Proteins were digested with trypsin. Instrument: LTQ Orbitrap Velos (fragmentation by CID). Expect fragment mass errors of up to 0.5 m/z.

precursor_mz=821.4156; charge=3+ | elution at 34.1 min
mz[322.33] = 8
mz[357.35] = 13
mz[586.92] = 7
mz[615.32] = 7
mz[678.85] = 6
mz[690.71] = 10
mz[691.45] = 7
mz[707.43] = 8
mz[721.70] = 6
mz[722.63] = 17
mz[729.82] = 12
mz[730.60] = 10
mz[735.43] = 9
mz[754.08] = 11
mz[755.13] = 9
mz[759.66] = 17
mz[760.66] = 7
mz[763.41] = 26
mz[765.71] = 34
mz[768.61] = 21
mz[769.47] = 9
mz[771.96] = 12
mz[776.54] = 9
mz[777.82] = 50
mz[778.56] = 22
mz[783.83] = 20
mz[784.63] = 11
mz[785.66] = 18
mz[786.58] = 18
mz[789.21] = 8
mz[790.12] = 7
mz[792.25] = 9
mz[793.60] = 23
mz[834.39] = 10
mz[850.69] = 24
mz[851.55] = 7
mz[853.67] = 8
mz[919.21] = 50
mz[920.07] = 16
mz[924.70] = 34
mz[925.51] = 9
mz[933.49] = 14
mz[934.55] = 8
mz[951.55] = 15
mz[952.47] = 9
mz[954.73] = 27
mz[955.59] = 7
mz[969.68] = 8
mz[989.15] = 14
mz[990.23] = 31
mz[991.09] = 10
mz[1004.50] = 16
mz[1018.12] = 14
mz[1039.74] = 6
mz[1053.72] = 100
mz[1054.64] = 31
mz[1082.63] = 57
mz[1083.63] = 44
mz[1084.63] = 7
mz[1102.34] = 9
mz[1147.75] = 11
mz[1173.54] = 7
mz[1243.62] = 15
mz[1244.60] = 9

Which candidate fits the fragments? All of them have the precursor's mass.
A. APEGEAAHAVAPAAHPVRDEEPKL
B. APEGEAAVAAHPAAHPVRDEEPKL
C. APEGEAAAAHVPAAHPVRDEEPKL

(A)

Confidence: 0.99
Interpreted peaks: 357.35 [y3] | 615.32 [y5] | 1082.63 [y9] | 850.69 [y16²⁺] | 919.21 [y17²⁺] | 954.73 [y18²⁺] | 990.23 [y19²⁺] | 722.63 [y21³⁺] | 1147.75 [y22²⁺] | 763.41 [b8] | 834.39 [b9] | 933.49 [b10] | 1004.50 [b11] | 586.92 [b13²⁺] | 1243.62 [b14] | 789.21 [b17²⁺] | 924.70 [b19²⁺] | 989.15 [b20²⁺] | 1053.72 [b21²⁺] | 1102.34 [b22²⁺] | 777.82 [b23³⁺] | 765.71 [y14²⁺ or y22³⁺] | 934.55 [b10 M+1] | 1083.63 [y9 M+1] | 1244.60 [b14 M+1]